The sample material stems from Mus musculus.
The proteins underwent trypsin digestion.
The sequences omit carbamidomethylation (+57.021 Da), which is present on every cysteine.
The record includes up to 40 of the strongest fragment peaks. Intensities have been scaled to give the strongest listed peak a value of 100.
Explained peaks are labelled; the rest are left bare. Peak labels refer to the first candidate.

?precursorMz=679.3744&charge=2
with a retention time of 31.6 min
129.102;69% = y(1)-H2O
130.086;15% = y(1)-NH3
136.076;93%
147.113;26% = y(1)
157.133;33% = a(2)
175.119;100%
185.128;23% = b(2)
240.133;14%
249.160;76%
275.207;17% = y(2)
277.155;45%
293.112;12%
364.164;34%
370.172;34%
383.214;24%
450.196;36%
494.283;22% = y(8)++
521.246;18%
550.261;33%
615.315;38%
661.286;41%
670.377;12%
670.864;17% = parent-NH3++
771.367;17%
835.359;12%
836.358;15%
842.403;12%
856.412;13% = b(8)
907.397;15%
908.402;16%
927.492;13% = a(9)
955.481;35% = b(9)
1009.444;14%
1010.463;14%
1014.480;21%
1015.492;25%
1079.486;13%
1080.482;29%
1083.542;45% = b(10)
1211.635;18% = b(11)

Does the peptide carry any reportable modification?
None.

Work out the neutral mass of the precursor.
1356.734 Da, found by subtracting 1.00728 from the m/z and multiplying the difference by 2.

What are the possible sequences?
ALADEREAVQKK 0.99

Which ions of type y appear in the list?
y1, y2 and y8.